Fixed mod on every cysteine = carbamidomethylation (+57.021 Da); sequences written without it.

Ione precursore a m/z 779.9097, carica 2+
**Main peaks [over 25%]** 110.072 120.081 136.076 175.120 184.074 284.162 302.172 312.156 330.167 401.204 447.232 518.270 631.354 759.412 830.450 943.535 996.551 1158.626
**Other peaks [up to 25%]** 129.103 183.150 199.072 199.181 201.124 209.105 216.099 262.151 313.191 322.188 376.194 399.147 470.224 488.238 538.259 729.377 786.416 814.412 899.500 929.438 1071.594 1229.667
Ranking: {"[Acetyl]-SSLASQLAQIAANSR": "99%"}
Modifications: acetylation on the N-terminus
Formula: C64H111N21O24
Theoretical neutral mass: 1557.8111 Da
Precursor mass error: -4.0 ppm
Share of listed intensity explained: 65%
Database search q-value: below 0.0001
Protein match: U3 small nucleolar RNA-associated protein 10 (rbg-5, Q7RZM8)
Protein positions: 2-16
Protein's organism: Neurospora crassa
Precursor neutral mass: 1557.805 Da
Labelled peaks: 175.120 = y1, 199.072 = b2-18, 201.124 = internal SL, 216.099 = internal SQ, 262.151 = y2, 302.172 = a3, 312.156 = b3-18, 330.167 = b3, 376.194 = y3, 401.204 = b4, 447.232 = y4, 470.224 = b5-18, 488.238 = b5, 518.270 = y5, 631.354 = y6, 729.377 = b7, 759.412 = y7, 830.450 = y8, 943.535 = y9, 1071.594 = y10, 1158.626 = y11, 1229.667 = y12

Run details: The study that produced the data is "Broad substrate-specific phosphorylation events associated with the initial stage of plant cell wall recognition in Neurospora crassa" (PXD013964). The analysed material came from Neurospora crassa. The sample: strain: FGSC 2489; genotype: wild type; medium: Vogel's salts, pre-grown on 2% sucrose; treatment: D-xylose; dose: 2 mM; time: 2 minute. Peptides were produced with trypsin as the protease. The measurements were made on Q Exactive.